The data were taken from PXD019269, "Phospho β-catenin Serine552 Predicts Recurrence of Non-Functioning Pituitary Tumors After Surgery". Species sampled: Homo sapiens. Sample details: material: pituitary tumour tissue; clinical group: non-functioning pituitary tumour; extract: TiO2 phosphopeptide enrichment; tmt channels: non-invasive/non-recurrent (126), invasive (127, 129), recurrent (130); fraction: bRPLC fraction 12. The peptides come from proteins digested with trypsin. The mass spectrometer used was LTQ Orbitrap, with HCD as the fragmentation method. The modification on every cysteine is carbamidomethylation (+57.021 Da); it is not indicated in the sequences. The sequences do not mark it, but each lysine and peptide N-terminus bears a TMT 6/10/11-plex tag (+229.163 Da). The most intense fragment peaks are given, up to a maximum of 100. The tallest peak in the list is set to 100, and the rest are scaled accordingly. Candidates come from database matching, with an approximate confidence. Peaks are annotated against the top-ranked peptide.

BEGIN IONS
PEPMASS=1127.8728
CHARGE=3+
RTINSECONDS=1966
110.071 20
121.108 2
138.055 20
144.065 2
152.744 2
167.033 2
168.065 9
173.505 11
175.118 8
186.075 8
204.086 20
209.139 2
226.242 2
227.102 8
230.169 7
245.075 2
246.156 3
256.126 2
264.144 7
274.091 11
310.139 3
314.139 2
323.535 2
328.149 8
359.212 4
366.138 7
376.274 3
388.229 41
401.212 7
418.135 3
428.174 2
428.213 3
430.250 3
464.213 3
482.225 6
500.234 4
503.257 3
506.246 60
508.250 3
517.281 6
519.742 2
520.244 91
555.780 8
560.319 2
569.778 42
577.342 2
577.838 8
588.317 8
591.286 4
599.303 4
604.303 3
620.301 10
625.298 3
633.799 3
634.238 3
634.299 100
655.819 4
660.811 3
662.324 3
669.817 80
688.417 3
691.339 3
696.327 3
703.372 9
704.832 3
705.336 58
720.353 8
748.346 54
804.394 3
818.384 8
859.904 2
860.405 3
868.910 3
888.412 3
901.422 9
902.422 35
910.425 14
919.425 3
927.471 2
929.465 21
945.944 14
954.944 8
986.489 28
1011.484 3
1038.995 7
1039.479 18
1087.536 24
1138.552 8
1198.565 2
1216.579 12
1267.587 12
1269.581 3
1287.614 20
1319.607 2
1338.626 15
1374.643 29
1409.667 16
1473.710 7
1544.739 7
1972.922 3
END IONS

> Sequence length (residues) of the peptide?
Number of residues: 32.

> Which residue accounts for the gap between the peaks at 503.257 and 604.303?
Taking the difference yields 101.046, in agreement with threonine (T), residue mass 101.048.

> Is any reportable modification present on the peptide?
No, none.

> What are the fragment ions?
175.118 -> y1+; 246.156 -> y2+; 388.229 -> y4+; 503.257 -> y5+; 604.303 -> y6+; 703.372 -> y7+; 929.465 -> y9+; 986.489 -> y10+; 1087.536 -> y11+; 1216.579 -> y12+; 1287.614 -> y13+; 1374.643 -> y14+; 1473.710 -> y15+; 1544.739 -> y16+; 359.212 -> b1+; 430.250 -> b2+; 517.281 -> b3+; 588.317 -> b4+; 748.346 -> b5+; 902.422 -> b7+; 1039.479 -> b8+; 520.244 -> b8++; 1138.552 -> b9+; 569.778 -> b9++; 1267.587 -> b10+; 634.299 -> b10++; 1338.626 -> b11+; 669.817 -> b11++; 1409.667 -> b12+; 705.336 -> b12++; 818.384 -> b14++; 868.910 -> b15++; 919.425 -> b16++; 954.944 -> b17++; 1198.565 -> b22++; 625.298 -> b10-H2O++; 660.811 -> b11-H2O++; 696.327 -> b12-H2O++; 859.904 -> b15-H2O++; 910.425 -> b16-H2O++; 945.944 -> b17-H2O++; 1038.995 -> b19-H2O++; 560.319 -> a4+; 720.353 -> a5+; 1011.484 -> a8+; 227.102 -> internal-PE; 256.126 -> internal-TGP; 310.139 -> internal-PET-H2O; 328.149 -> internal-PET; 500.234 -> internal-PETTA; 591.286 -> internal-PGHVEA; 599.303 -> internal-PETTAV; 110.071 -> imm. H; 230.169 -> intact tag; 860.405 -> b15-H2O++ iso1

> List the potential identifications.
EASACPGHVEAAPETTAVSAETGPEVTDAAAR (0.99)

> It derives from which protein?
Protein MGARP (MGARP, Q8TDB4), residues 135 to 166.

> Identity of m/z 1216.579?
The peak at m/z 1216.579 comes from y12+, that is, the last 12 residues (ETGPEVTDAAAR), charge 1+.